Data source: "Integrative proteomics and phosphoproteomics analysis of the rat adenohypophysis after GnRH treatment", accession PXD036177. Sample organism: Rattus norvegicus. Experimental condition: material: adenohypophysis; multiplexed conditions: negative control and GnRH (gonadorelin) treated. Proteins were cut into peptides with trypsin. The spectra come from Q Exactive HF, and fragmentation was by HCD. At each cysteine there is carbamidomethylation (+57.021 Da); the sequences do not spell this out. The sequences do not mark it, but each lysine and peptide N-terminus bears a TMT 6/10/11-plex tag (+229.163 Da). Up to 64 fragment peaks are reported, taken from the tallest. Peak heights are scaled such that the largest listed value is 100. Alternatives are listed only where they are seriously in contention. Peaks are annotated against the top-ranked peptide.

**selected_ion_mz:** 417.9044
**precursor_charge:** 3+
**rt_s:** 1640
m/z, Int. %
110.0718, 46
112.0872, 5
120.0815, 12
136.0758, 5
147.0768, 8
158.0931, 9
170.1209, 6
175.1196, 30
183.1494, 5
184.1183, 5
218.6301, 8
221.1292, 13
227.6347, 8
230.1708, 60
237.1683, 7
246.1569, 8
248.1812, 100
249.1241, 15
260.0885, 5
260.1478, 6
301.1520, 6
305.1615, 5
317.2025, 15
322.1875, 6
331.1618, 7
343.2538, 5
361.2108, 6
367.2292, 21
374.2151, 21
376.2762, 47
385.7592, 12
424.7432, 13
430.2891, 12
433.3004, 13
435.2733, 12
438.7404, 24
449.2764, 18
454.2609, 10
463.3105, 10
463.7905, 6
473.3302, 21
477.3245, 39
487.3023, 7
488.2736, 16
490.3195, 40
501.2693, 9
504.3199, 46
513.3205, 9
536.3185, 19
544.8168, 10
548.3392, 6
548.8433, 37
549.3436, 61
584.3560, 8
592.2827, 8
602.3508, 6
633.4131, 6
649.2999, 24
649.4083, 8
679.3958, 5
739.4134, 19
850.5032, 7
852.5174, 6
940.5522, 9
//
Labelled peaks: 230.1708 = cleaved tag, 361.2108 = b1, 376.2762 = y1, 433.3004 = y2, 490.3195 = y3, 592.2827 = b3, 649.2999 = b4
Best hit: MACGLGGK (0.90)
PTMs: only the fixed ones | Elemental formula: C47[13C]8H96N12[15N]2O14S2 | Precursor error: +2.6 ppm | Intensity explained: 19% | Cleavages seen: 6 of 7 | Observed mass: 1250.691 Da | Order not shown by the fragments: A2-C3